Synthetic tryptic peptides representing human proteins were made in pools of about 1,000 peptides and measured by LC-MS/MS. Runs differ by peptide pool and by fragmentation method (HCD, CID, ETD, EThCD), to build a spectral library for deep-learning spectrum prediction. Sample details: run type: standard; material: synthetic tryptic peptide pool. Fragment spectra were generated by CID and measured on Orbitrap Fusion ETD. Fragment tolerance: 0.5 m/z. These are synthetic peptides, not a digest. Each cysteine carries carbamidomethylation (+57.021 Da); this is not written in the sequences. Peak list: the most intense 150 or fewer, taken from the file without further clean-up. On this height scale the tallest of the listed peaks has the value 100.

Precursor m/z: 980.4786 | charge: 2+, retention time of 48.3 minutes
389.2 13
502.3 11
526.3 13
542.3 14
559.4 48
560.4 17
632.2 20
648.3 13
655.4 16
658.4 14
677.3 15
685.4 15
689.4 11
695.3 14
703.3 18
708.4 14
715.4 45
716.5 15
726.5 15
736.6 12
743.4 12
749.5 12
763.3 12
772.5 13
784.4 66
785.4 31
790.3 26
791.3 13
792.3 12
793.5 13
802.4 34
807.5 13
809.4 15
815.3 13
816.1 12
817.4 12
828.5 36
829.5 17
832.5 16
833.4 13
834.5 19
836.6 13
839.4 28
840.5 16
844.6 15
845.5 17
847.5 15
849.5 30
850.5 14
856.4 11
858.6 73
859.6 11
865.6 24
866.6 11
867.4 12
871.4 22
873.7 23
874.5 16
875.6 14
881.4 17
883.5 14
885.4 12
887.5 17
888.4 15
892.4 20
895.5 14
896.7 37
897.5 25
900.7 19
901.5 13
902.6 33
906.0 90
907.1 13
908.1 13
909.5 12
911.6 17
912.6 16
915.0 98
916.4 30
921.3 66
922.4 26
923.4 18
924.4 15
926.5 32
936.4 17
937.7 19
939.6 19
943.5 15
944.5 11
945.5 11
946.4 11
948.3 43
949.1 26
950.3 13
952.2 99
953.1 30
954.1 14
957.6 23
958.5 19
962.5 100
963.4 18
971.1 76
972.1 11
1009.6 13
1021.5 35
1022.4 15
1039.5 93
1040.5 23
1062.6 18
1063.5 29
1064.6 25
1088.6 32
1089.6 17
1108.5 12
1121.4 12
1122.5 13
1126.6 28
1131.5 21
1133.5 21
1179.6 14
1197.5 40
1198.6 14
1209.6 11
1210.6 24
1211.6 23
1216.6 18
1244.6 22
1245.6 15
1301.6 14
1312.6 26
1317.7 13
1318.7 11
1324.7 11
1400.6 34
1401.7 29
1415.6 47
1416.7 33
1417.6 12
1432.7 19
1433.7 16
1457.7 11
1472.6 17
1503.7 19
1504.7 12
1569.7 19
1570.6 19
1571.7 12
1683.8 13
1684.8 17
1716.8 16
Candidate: GVSFPTHLSISADCQDLL (99%)
Modifications: only the fixed ones | Formula: C85H134N22O29S | Calculated mass: 1958.9408 Da | Precursor error: +1.0 ppm | Bond coverage: 11 of 17 | Measured neutral mass: 1958.943 Da | Peptide ends: one end was not made by the enzyme | Order not fixed by the main ion series: P5-L8, C14-L17
Fragment annotation: 648.3 [y5]; 708.4 [b7-H2O]; 763.3 [y6]; 834.5 [y7]; 839.4 [b8]; 840.5 [b8 iso1]; 858.6 [b16++ or y15++]; 902.6 [y16++]; 915.0 [b17++]; 921.3 [y8]; 922.4 [y8 iso1]; 926.5 [b9]; 952.2 [y17++]; 971.1 [precursor-H2O++]; 1021.5 [b10-H2O]; 1022.4 [b10-H2O iso1]; 1039.5 [b10]; 1040.5 [b10 iso1]; 1108.5 [b11-H2O]; 1121.4 [y10]; 1126.6 [b11]; 1179.6 [b12-H2O]; 1197.5 [b12]; 1198.6 [b12 iso1]; 1312.6 [b13]; 1472.6 [y13 or b14]; 1569.7 [y14]; 1570.6 [y14 iso1]; 1716.8 [y15]